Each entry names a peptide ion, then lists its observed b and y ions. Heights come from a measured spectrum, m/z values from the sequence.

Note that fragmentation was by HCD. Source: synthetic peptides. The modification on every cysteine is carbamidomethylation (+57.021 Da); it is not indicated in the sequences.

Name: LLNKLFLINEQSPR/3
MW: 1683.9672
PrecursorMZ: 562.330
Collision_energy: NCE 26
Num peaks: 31
175.119 1 y1
227.175 13 b2
272.172 8 y2
308.656 2 y5++
359.204 24 y3
365.237 3 b6++
365.678 12 y6++
421.779 11 b7++
422.220 10 y7++
469.313 8 b4
478.321 4 b8++
478.762 2 y8++
487.262 34 y4
535.342 2 b9++
552.296 1 y9++
582.397 6 b5
599.863 5 b10++
608.838 2 y10++
616.305 28 y5
672.885 1 y11++
707.409 2 b12++
729.466 36 b6
729.907 35 y12++
730.348 100 y6
786.449 7 y13++
842.550 80 b7
843.432 11 y7
955.634 17 b8
1069.677 2 b9
1103.584 3 y9
1198.719 1 b10

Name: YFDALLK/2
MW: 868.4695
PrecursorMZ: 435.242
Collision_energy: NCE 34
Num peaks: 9
147.113 53 y1
260.197 100 y2
311.139 6 b2
373.281 27 y3
426.166 11 b3
444.318 50 y4
497.203 3 b4
559.345 98 y5
706.413 82 y6

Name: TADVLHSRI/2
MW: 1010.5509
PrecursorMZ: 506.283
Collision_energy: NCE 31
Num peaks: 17
173.092 33 b2
256.651 13 y4++
288.119 79 b3
313.193 14 y5++
362.727 10 y6++
375.235 29 y3
387.187 18 b4
420.240 25 y7++
440.735 7 b8++
455.759 19 y8++
500.271 4 b5
512.294 100 y4
625.378 86 y5
637.330 3 b6
724.446 31 y6
839.473 72 y7
910.510 9 y8

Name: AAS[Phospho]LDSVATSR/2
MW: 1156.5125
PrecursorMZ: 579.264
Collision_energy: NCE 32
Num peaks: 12
143.081 7 b2
175.119 6 y1
262.151 7 y2
310.080 9 b3
363.199 16 y3
434.236 53 y4
533.304 25 y5
538.191 2 b5
620.336 67 y6
735.363 100 y7
848.447 18 y8
1015.446 7 y9

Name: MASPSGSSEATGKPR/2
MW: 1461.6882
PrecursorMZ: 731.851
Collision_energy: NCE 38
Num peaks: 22
175.119 8 y1
203.085 43 b2
272.172 40 y2
290.117 20 b3
400.267 5 y3
423.227 5 y8++
457.288 26 y4
466.743 5 y9++
495.254 17 y10++
538.770 15 y11++
558.336 28 y5
587.297 75 y12++
629.373 46 y6
630.813 17 y13++
758.416 29 y7
845.448 54 y8
932.480 29 y9
989.501 83 y10
1076.533 100 y11
1173.586 85 y12
1260.618 19 y13
1331.655 9 y14

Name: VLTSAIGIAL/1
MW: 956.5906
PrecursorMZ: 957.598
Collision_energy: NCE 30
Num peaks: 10
203.139 10 y2
213.160 18 b2
314.207 22 b3
401.239 4 b4
472.277 100 b5
557.366 13 y6
585.361 31 b6
642.382 64 b7
755.466 18 b8
826.503 7 b9

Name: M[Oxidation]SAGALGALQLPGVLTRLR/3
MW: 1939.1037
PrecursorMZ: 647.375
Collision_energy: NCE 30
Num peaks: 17
175.119 2 y1
235.075 21 b2
306.112 10 b3
363.133 3 b4
434.170 3 b5
456.293 6 y8++
512.835 4 y9++
576.864 7 y10++
633.406 12 y11++
668.925 12 y12++
697.436 79 y13++
753.978 53 y14++
789.496 23 y15++
818.007 100 y16++
853.525 59 y17++
897.041 23 y18++
911.578 6 y8

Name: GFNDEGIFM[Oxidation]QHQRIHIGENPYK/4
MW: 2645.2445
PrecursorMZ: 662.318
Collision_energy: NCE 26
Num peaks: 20
147.113 4 y1
205.097 20 b2
319.140 4 b3
407.229 2 y3
434.167 4 b4
589.630 1 y14+++
638.653 26 y15+++
676.348 6 y16+++
677.865 1 y11++
695.355 62 y17+++
707.336 5 y6
738.369 34 y18+++
746.394 4 y12++
776.711 46 y19+++
810.424 5 y13++
814.725 100 y20+++
820.420 4 y7
883.941 5 y14++
957.479 15 y8
1042.528 7 y17++

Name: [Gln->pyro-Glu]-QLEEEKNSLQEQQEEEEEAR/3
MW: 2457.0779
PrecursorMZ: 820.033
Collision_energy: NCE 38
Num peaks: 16
175.119 67 y1
225.123 37 b2
246.156 100 y2
354.166 56 b3
375.199 45 y3
483.209 27 b4
504.241 54 y4
612.251 17 b5
633.284 76 y5
762.326 98 y6
854.389 17 b7
891.369 87 y7
941.421 65 b8
1019.428 74 y8
1147.486 22 y9
1276.529 40 y10

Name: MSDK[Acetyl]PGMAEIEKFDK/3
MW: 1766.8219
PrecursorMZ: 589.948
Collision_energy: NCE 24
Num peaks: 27
147.113 4 y1
219.080 13 b2
329.647 1 b6++
334.107 2 b3
390.219 4 y6++
409.208 1 y3
454.740 1 y7++
490.258 5 y8++
504.212 11 b4
537.303 3 y4
555.779 1 y9++
584.289 20 y10++
632.816 100 y11++
658.286 5 b6
666.346 6 y5
717.869 24 y12++
775.382 40 y13++
779.430 6 y6
789.327 3 b7
811.365 4 b14++
818.898 95 y14++
860.364 1 b8
908.472 6 y7
979.509 5 y8
989.407 2 b9
1167.571 2 y10
1264.624 13 y11

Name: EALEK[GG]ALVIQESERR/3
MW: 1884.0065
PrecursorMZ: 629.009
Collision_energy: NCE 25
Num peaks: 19
166.114 13 y2++
175.119 2 y1
201.087 24 b2
274.151 2 y4++
314.171 8 b3
331.220 1 y2
338.672 1 y5++
402.702 2 y6++
443.214 4 b4
459.244 8 y7++
508.778 13 y8++
565.320 26 y9++
600.838 100 y10++
685.352 2 b5
713.383 1 b12++
721.907 65 y11++
786.429 79 y12++
842.971 57 y13++
878.489 5 y14++

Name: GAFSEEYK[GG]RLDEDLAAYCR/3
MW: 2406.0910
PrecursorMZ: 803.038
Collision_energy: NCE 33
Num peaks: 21
129.066 6 b2
175.119 10 y1
276.134 10 b3
335.150 3 y2
363.166 4 b4
498.213 10 y3
569.250 20 y4
640.287 32 y5
691.330 14 y11++
705.836 2 b11++
753.371 36 y6
812.399 19 y12++
868.398 12 y7
893.931 41 y13++
958.452 48 y14++
997.441 18 y8
1022.973 51 y15++
1066.489 100 y16++
1112.468 12 y9
1140.024 20 y17++
1225.552 6 y10

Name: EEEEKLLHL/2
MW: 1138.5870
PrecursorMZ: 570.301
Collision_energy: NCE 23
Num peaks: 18
132.102 3 y1
259.092 27 b2
269.161 43 y2
376.737 4 y6++
382.245 12 y3
388.135 7 b3
441.258 18 y7++
495.329 14 y4
504.753 100 b8++
505.779 25 y8++
517.178 6 b4
623.424 16 y5
645.273 2 b5
752.466 18 y6
758.357 6 b6
871.441 17 b7
881.509 27 y7
1008.500 3 b8